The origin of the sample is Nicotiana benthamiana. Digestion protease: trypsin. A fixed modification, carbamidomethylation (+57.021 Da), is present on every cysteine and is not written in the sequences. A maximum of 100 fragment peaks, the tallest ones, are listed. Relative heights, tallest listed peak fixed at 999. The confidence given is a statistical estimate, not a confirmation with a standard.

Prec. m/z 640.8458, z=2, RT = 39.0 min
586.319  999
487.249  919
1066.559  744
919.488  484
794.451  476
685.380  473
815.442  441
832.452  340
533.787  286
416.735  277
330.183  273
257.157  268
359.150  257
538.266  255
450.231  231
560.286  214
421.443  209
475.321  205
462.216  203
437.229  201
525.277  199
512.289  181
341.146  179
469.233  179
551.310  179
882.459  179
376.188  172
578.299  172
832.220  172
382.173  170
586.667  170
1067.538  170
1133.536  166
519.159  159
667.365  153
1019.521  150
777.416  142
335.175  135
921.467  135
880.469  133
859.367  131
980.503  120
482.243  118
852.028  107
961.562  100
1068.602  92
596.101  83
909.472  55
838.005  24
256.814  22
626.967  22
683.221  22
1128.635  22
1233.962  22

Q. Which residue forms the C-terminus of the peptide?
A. The residue is lysine (K).

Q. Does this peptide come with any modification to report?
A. The answer is no.

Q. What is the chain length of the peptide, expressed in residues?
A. The peptide is 11 residues long.

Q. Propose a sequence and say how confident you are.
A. TIFSFVVPDQK
How sure: 99%

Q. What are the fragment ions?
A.
- y4, 487.249
- y5, 586.319
- y6, 685.380
- y7, 832.452
- y7 2+, 416.735
- y8, 919.488
- y9, 1066.559
- y9 2+, 533.787
- b7, 794.451
- y4-H2O, 469.233
- y6-H2O, 667.365
- y7-NH3, 815.442
- y9-NH3 2+, 525.277
- b5-H2O, 578.299
- PDQ internal, 341.146
- FSF internal, 382.173

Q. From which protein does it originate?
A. Voltage-dependent anion-selective channel protein (LOC104244196, A0A1U7YF52, Nicotiana sylvestris), residues 92 to 102 (other genes whose proteins hold it: 1).